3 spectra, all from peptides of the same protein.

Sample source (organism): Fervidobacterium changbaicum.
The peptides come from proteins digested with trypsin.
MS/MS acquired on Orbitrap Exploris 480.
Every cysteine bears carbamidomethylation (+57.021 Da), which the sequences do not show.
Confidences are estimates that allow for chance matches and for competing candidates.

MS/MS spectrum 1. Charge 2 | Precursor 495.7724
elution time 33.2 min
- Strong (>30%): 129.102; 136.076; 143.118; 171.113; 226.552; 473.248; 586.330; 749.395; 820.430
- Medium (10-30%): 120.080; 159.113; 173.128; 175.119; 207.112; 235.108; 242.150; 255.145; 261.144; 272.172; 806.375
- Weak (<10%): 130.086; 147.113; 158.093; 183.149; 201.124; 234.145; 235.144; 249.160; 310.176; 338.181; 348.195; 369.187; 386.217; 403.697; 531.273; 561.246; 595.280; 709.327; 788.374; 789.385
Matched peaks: y1+ +R = 175.119 | y2+ +P = 272.172 | y3+ +N = 386.217 | y4+ +S = 473.248 | y5+ +L = 586.330 | y6+ +Y = 749.395 | y7+ +A = 820.430 | b2+ +AV = 171.113 | b3+ +A = 242.150 | y1-NH3+ = 158.093 | y2-NH3+ = 255.145 | y3-NH3+ = 369.187 | a2+ = 143.118 | int. LS-CO = 173.128 | int. LS = 201.124 | int. AY-CO = 207.112 | int. AY = 235.108 | immonium Y = 136.076
Best candidate: AVAYLSNPR
Certainty: 0.99

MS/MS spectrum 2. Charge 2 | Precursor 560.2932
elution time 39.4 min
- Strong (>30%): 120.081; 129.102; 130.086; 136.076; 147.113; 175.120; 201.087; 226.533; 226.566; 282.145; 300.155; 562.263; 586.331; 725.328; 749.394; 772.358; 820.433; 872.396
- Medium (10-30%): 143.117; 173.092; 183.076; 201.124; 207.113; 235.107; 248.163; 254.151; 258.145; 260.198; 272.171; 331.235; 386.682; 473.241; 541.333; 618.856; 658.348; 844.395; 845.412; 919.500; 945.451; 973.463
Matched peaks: y1+ +R = 175.120 | y2+ +P = 272.171 | y4+ +SN = 473.241 | y5+ +L = 586.331 | y6+ +Y = 749.394 | y7+ +A = 820.433 | y8+ +V = 919.500 | b2+ +EA = 201.087 | b3+ +V = 300.155 | b2-H2O+ = 183.076 | b3-H2O+ = 282.145 | a2+ = 173.092 | immonium Y = 136.076
Best candidate: EAVAYLSNPR
Certainty: 0.99

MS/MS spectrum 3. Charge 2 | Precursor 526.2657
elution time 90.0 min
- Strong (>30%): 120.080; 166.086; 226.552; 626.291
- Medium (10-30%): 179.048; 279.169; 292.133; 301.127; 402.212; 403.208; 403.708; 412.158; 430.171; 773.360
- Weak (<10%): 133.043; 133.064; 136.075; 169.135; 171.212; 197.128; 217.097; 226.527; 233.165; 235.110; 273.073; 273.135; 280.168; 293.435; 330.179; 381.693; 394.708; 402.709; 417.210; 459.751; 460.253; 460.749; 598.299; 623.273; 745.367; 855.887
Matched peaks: y1+ +F = 166.086 | y2+ +L = 279.169 | b2+ +HY = 301.127 | b3+ +E = 430.171 | b5+ +PV = 626.291 | b6+ +F = 773.360 | b3-H2O+ = 412.158 | a2+ = 273.135 | a5+ = 598.299 | a6+ = 745.367 | int. PV-CO = 169.135 | int. PV = 197.128 | immonium F = 120.080 | immonium Y = 136.075
Best candidate: HYEPVFLF
Certainty: 0.98

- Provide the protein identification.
  DNA replication and repair protein RecF (recF, A0ABX5QS01).

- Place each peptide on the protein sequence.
  EAVAYLSNPR (46-55), AVAYLSNPR (47-55), HYEPVFLF (292-299).

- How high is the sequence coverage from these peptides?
  That is 18 of 342 residues, so 5%.